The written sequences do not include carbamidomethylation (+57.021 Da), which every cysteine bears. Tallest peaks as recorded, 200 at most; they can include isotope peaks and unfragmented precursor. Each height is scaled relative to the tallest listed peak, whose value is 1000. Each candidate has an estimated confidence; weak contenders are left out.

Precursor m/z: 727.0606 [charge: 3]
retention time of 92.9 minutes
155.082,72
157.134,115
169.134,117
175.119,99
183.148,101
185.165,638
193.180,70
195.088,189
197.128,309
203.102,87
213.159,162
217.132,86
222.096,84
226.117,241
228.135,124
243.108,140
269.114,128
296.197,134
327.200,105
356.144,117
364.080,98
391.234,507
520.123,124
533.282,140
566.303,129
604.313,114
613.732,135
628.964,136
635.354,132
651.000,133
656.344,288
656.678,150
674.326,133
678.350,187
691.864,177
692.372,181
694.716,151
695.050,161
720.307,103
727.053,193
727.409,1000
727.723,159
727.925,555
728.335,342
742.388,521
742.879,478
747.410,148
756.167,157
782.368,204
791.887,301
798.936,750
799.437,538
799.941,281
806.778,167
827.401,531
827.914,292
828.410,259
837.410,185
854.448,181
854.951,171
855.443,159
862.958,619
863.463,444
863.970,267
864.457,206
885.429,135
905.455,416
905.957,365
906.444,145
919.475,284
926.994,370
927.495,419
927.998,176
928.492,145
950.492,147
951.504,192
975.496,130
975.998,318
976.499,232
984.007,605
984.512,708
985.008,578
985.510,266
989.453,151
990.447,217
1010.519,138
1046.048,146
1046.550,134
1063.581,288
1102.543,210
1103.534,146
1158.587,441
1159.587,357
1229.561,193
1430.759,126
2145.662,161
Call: VLNQQLTNHIRDTLPNFR - 0.99
Mods: none; Precursor mass error: -2.7 ppm; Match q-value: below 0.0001; Measured neutral mass: 2178.160 Da; Residues whose order the peaks leave open: V1-L2, N8-D12, T13-L14, P15-F17
Peak identities:
798.936 → y13²⁺
984.512 → y16²⁺+i
185.165 → a2
862.958 → y14²⁺
984.007 → y16²⁺
985.008 → y16²⁺+2i
799.437 → y13²⁺+i
742.388 → y12²⁺
863.463 → y14²⁺+i
927.495 → y15²⁺+i
926.994 → y15²⁺
656.344 → y16³⁺
799.941 → y13²⁺+2i
863.970 → y14²⁺+2i
985.510 → y16²⁺+3i
727.053 → precursor³⁺
854.448 → y14-NH3²⁺
691.864 → y11²⁺
927.998 → y15²⁺+2i
854.951 → y14-NH3²⁺+i
213.159 → b2
656.678 → y16³⁺+i
747.410 → y6
928.492 → y15²⁺+3i
533.282 → y4
975.496 → y16-NH3²⁺
327.200 → b3
175.119 → y1

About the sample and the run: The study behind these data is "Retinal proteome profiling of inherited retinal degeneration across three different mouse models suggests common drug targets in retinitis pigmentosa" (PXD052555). The sample was taken from Mus musculus. Conditions of this sample: material: retina; genotype: wild type; health: healthy; time: postnatal day 38; setting: dark rearing to postnatal day 28, then cyclic light rearing for 9 days; sex: female. The proteins were cleaved with trypsin. The instrument was Q Exactive, and the fragmentation method was HCD.